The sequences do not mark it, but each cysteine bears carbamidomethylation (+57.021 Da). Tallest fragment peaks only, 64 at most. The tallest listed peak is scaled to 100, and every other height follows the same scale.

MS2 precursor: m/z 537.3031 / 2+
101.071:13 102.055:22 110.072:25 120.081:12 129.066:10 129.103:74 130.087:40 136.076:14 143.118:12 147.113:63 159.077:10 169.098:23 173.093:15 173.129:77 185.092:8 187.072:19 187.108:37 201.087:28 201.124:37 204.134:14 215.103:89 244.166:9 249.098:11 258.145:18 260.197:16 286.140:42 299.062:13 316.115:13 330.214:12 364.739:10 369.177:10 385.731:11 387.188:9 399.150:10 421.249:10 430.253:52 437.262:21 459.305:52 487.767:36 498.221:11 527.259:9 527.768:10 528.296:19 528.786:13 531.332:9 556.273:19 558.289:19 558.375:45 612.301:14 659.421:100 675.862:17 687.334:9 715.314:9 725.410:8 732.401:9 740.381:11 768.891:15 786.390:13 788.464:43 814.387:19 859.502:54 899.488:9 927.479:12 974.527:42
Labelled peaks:
imm(E) 102.055
y1-H2O 129.103
y1-NH3 130.087
y1 147.113
DA-CO internal 159.077
AE-CO internal 173.093
TV-CO internal 173.129
DA internal 187.072
a2 187.108
AE internal 201.087
TV internal 201.124
b2 215.103
a3 258.145
b3 286.140
DAE internal 316.115
y6²⁺ 330.214
y7-H2O²⁺ 385.731
ETVG internal 387.188
y8-H2O²⁺ 421.249
y8²⁺ 430.253
y4 459.305
y9²⁺ 487.767
b5-H2O 498.221
parent-H2O²⁺ 528.296
parent-NH3²⁺ 528.786
y5 558.375
y6 659.421
y7 788.464
y8 859.502
y9 974.527
Candidate sequences:
  VDAETVGRVK (99%)
Mods: none
Theoretical neutral mass: 1072.5877 Da
Mass error: +3.7 ppm
Order taken from the database: G7-V9

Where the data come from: Sample source (organism): Homo sapiens. Conditions of this sample: method: Q Exactive, LC-MS/MS. Digestion enzyme: trypsin. Precursor fragmentation: HCD.